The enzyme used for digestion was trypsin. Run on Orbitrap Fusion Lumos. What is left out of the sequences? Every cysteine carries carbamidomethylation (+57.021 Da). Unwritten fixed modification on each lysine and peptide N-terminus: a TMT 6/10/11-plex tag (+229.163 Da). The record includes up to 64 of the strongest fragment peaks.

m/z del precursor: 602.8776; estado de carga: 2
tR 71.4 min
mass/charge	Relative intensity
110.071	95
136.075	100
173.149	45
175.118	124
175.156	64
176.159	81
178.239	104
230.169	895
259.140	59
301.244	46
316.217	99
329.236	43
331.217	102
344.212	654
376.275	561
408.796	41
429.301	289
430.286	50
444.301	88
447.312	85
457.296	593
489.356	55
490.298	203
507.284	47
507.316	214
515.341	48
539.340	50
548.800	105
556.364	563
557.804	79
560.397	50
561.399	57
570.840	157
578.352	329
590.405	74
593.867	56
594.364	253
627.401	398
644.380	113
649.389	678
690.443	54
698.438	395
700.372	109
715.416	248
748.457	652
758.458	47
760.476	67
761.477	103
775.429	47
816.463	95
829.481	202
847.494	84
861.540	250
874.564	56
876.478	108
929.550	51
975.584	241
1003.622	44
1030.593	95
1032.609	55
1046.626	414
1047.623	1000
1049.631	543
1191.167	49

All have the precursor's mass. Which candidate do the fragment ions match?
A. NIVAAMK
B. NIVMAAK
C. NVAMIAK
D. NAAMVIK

Option A.

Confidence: 0.99
Fragment assignments:
whole tag	230.169
y4	649.389
b1	344.212
y5	748.457
b2	457.296
b3	556.364
y1	376.275
b4	627.401
b5	698.438
y3	578.352
a2	429.301
precursor-17^2+	594.364
y6	861.540
y2	507.316
b6	829.481
a1	316.217
precursor-18^2+	593.867
b3-17	539.340
Likely interfering peptide: TLAEIAK [z=2] - b2 444.301, y2 447.312, b3 515.341, y3 560.397, b4 644.380, y5 760.476